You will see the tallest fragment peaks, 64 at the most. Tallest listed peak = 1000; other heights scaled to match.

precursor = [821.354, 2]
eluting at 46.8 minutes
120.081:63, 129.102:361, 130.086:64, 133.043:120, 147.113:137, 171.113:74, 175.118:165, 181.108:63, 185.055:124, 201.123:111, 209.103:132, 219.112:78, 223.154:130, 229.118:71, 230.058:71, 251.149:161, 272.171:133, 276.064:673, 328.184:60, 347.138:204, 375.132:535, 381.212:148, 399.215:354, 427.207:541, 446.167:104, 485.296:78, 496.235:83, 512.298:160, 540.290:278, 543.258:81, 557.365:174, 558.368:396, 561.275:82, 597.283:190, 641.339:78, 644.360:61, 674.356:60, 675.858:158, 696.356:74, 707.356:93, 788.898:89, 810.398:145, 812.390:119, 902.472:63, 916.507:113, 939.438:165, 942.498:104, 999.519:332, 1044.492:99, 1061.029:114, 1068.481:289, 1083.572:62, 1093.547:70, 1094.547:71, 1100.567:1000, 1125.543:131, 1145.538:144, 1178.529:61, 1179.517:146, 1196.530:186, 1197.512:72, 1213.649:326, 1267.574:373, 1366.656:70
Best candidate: C(+57.02)DVAQEENVTDSFK (confidence 0.99)
Formula: C67H104N18O28S
Monoisotopic mass: 1640.6988 Da
Explained intensity: 38%
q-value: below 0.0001
Taxon: Nasonia vitripennis
Observed mass: 1640.693 Da
Peaks accounted for:
120.081,imm(F)
129.102,y1-H2O
130.086,y1-NH3
133.043,a1
147.113,y1
276.064,b2
347.138,a3
375.132,b3
381.212,y3
446.167,b4
496.235,y4
597.283,y5
696.356,y6
810.398,y7
939.438,y8
1068.481,y9
1178.529,y10-H2O
1179.517,y10-NH3
1196.530,y10
1267.574,y11
1366.656,y12
Further peaks fit a co-eluting peptide: AFAHITGGGLTENVPR, charge 2, m/z 820.43; its peaks: y1 175.118, b2 219.112, y2 272.171, b4 427.207, b5 540.290, b6 641.339, y9 942.498, y10 999.519, y11 1100.567, y12 1213.649

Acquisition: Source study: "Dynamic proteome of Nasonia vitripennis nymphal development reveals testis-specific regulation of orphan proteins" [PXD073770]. Sample from Nasonia vitripennis. Digestion was done with trypsin. Instrument = Q Exactive HF.